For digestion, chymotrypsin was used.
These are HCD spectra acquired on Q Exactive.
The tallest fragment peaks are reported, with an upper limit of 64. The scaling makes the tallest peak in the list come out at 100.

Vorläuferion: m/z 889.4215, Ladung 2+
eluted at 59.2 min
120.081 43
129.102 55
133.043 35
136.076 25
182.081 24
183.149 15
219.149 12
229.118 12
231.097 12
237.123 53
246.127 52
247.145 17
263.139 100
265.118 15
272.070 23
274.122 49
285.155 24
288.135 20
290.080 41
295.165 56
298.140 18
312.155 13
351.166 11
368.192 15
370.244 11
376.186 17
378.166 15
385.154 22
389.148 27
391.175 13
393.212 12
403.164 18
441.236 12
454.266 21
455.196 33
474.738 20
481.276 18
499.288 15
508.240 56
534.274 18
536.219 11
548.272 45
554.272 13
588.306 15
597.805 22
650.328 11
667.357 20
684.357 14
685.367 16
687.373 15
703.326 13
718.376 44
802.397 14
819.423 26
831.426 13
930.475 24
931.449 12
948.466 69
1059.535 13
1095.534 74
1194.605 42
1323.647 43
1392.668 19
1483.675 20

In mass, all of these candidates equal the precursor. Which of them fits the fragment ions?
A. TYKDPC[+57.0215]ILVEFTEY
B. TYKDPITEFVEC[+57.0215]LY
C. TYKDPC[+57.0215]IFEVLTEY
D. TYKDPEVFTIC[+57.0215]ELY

TYKDPITEFVEC[+57.0215]LY, listed as B.

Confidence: high, 99%
Labelled peaks: b9 at 1095.534, b8 at 948.466, y2 at 295.165, b4 at 508.240, a2 at 237.123, internal C[+57.0215]L-CO at 246.127, internal C[+57.0215]L at 274.122, b9^2 at 548.272, b6 at 718.376, b11 at 1323.647, imm F at 120.081, b10 at 1194.605, internal EC[+57.0215] at 290.080, imm C(cam) at 133.043, y3 at 455.196, internal VEC[+57.0215] at 389.148, b7 at 819.423, imm Y at 136.076, y1 at 182.081, internal EC[+57.0215]-H2O at 272.070, b10^2 at 597.805, internal EC[+57.0215]L-H2O at 385.154, internal KDPI at 454.266, b8^2 at 474.738, b12 at 1483.675, internal EC[+57.0215]L at 403.164, b3-NH3 at 376.186, internal FV at 247.145, b2 at 265.118, internal PITEF at 588.306, internal PITEFV at 687.373, internal TEF at 378.166, b7-NH3 at 802.397, internal PITE at 441.236, internal VE at 229.118, internal FV-CO at 219.149, b8-NH3 at 931.449, internal TE at 231.097, b3 at 393.212, internal FVEC[+57.0215] at 536.219